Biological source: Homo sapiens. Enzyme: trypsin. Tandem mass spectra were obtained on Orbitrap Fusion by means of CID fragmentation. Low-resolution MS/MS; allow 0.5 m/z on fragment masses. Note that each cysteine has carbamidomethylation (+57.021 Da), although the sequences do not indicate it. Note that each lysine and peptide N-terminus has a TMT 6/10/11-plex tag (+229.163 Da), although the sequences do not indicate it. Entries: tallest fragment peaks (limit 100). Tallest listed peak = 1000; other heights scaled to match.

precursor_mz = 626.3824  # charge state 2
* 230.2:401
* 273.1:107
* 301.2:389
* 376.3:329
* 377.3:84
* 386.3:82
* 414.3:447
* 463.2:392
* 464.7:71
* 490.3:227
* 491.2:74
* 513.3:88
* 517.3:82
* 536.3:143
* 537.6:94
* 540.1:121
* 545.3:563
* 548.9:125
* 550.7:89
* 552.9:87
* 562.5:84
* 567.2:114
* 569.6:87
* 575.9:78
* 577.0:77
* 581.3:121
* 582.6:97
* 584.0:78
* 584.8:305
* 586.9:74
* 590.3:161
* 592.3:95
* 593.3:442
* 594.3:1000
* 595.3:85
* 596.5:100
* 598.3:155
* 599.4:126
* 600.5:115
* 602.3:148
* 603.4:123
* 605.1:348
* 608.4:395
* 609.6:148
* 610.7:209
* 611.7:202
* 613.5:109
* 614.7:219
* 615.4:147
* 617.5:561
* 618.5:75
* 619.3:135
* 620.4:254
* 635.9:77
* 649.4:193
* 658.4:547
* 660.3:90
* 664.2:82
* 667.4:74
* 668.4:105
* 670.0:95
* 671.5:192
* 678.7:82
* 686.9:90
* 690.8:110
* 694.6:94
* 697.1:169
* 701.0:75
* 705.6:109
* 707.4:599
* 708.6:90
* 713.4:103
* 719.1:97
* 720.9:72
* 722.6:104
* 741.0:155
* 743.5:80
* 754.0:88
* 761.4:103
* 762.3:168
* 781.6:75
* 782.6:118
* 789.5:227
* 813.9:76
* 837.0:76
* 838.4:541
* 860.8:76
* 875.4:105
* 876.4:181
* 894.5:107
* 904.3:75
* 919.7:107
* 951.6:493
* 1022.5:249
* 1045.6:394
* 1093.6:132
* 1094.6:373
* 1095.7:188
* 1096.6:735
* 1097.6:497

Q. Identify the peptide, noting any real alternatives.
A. ALMLMSK
P(correct): 0.99

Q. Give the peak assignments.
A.
ion	m/z
b1	301.2
y1	376.3
y1 iso1	377.3
a2	386.3
b2	414.3
y2	463.2
a3	517.3
b3	545.3
y3	594.3
y3 iso1	595.3
precursor-H2O^2	617.5
b4	658.4
y4	707.4
b5	789.5
y5	838.4
y6	951.6

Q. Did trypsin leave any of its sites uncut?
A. It has none.